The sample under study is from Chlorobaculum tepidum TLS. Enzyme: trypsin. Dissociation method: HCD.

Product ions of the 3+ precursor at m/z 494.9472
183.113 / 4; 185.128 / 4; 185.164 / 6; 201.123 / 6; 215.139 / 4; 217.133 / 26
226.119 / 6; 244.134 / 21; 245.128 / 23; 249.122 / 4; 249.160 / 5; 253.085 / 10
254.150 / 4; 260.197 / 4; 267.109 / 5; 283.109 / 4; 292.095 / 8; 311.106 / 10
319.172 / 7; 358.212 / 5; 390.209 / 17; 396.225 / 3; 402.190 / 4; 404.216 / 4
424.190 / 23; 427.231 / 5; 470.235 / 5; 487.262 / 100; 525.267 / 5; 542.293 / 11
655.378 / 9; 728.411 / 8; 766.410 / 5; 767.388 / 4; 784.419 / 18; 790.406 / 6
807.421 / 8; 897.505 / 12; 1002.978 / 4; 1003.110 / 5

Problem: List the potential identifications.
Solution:
#1 DGKLQIELVPASGR [very strong]

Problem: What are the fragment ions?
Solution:
| m/z | ion |
|---|---|
| 244.13 | y5 2+ |
| 319.17 | y3 |
| 390.21 | y4 |
| 396.23 | b4-H2O |
| 470.24 | y5-NH3 |
| 487.26 | y5 |
| 525.27 | b5-NH3 |
| 542.29 | b5 |
| 655.38 | b6 |
| 766.41 | b7-H2O |
| 767.39 | b7-NH3 |
| 784.42 | b7 |
| 897.51 | b8 |

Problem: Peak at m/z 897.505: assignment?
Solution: That peak, m/z 897.505, is b8: the first 8 residues (DGKLQIEL), charge 1+.

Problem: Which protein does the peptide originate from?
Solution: P840 reaction center 17 kDa protein (pscD, Q8KEP5), residues 44 to 57.

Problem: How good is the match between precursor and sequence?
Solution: The m/z calculates to 494.9473, so the error is -0.3 ppm.

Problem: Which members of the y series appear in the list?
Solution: y3, y4 and y5.